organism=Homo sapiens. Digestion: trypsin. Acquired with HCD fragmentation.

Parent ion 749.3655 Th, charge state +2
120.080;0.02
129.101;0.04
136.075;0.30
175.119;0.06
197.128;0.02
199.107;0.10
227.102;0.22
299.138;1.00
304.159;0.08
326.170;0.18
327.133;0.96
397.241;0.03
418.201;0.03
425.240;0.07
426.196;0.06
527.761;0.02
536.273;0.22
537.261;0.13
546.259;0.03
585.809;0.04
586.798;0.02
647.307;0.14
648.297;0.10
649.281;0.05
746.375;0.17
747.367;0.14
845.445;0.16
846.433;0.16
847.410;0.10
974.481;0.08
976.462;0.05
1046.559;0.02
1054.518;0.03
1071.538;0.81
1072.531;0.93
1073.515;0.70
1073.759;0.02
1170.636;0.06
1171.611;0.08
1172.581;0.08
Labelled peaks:
Imm-Y: 136.075
y1: 175.119
internal VP: 197.128
internal PE-CO: 199.107
internal PE: 227.102
a2: 299.138
y2: 304.159
internal VPE: 326.170
b2: 327.133
y3: 418.201
internal VPEV: 425.240
b3: 426.196
y9-NH3++: 527.761
y9++: 536.273
y4: 546.259
y10++: 585.809
y5: 647.307
y6: 746.375
y7: 845.445
y8: 974.481
y9-NH3: 1054.518
y9: 1071.538
Plausible peptides:
1. YYVPEVVTQNER picked at isotope +1 [90%]
Chemical formula: C67H101N17O22
Calculated monoisotopic mass: 1495.7307 Da
Intensity explained: 64%
Backbone bonds with an ion: 10 of 11
Species: Homo sapiens
Precursor neutral mass: 1496.716 Da (M+1 peak)